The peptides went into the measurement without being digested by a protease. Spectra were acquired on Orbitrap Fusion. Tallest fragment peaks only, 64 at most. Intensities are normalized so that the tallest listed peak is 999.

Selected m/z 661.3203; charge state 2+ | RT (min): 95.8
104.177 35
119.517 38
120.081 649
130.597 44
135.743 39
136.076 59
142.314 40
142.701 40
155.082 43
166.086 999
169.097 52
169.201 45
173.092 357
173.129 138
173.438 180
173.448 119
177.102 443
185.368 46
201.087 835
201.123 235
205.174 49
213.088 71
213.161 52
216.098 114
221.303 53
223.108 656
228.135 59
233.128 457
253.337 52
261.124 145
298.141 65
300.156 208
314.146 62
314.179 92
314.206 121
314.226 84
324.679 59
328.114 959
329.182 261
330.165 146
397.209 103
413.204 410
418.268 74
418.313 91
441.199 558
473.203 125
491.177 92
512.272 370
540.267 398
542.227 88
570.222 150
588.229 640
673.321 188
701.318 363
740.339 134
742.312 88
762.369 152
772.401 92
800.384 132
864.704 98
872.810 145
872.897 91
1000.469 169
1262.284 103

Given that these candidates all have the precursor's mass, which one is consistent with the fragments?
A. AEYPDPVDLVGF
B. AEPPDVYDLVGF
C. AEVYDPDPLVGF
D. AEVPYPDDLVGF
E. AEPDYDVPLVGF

D.

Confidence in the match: high
Peak annotations:
m/z 166.086: y1
m/z 328.114: int PDD
m/z 201.087: b2
m/z 223.108: y2
m/z 120.081: imm. F
m/z 588.229: int PYPDD
m/z 441.199: int PDDL
m/z 540.267: int PDDLV
m/z 701.318: int PYPDDL
m/z 173.092: a2
m/z 300.156: b3
m/z 1000.469: b9
m/z 762.369: y7
m/z 473.203: int PYPD
m/z 397.209: b4
m/z 491.177: int YPDD
m/z 136.076: imm. Y